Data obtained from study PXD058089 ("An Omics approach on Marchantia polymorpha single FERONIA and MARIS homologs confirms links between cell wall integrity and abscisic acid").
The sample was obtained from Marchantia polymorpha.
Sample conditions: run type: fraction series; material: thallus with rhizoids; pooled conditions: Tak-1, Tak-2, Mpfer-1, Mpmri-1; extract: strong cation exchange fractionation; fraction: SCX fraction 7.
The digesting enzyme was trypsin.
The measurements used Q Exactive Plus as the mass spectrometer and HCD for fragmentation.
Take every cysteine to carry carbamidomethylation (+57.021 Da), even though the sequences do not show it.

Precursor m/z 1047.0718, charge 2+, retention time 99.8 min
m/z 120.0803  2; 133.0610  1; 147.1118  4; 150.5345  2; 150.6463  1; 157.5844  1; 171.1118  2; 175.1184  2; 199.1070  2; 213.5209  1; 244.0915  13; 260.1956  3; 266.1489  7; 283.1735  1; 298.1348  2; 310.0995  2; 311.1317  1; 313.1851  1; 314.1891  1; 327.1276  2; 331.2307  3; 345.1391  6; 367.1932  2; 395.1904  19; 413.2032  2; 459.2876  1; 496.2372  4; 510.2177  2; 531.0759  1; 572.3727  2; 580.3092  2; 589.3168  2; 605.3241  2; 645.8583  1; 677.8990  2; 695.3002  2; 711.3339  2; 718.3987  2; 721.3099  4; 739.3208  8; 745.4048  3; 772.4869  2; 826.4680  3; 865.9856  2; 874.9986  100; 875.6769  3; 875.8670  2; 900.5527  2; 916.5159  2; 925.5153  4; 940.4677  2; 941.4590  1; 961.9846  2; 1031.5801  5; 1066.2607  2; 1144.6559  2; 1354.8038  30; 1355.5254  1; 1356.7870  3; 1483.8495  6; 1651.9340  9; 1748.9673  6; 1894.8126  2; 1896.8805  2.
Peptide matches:
#1 DQTPPAEPLIMQSLLQALK, 99%
Molecular formula: C93H157N23O29S | Precursor error: +2.5 ppm | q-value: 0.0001
Annotation:
m/z 120.0803  2 = unassigned; 133.0610  1 = unassigned; 147.1118  4 = y1; 150.5345  2 = unassigned; 150.6463  1 = unassigned; 157.5844  1 = unassigned; 171.1118  2 = internal TP-CO; 175.1184  2 = unassigned; 199.1070  2 = internal TP; 213.5209  1 = unassigned; 244.0915  13 = b2; 260.1956  3 = y2; 266.1489  7 = internal PPA; 283.1735  1 = unassigned; 298.1348  2 = unassigned; 310.0995  2 = unassigned; 311.1317  1 = unassigned; 313.1851  1 = internal LQA; 314.1891  1 = unassigned; 327.1276  2 = b3-H2O; 331.2307  3 = y3; 345.1391  6 = b3; 367.1932  2 = internal TPPA; 395.1904  19 = internal PPAE; 413.2032  2 = unassigned; 459.2876  1 = y4; 496.2372  4 = unassigned; 510.2177  2 = unassigned; 531.0759  1 = unassigned; 572.3727  2 = y5; 580.3092  2 = unassigned; 589.3168  2 = unassigned; 605.3241  2 = internal PPAEPL; 645.8583  1 = unassigned; 677.8990  2 = y12^2+; 695.3002  2 = unassigned; 711.3339  2 = unassigned; 718.3987  2 = unassigned; 721.3099  4 = b7-H2O; 739.3208  8 = b7; 745.4048  3 = unassigned; 772.4869  2 = y7; 826.4680  3 = y15^2+; 865.9856  2 = y16-H2O^2+; 874.9986  100 = y16^2+; 875.6769  3 = unassigned; 875.8670  2 = unassigned; 900.5527  2 = y8; 916.5159  2 = y17-H2O^2+; 925.5153  4 = y17^2+; 940.4677  2 = unassigned; 941.4590  1 = unassigned; 961.9846  2 = unassigned; 1031.5801  5 = y9; 1066.2607  2 = unassigned; 1144.6559  2 = y10; 1354.8038  30 = y12; 1355.5254  1 = unassigned; 1356.7870  3 = unassigned; 1483.8495  6 = y13; 1651.9340  9 = y15; 1748.9673  6 = y16; 1894.8126  2 = unassigned; 1896.8805  2 = unassigned.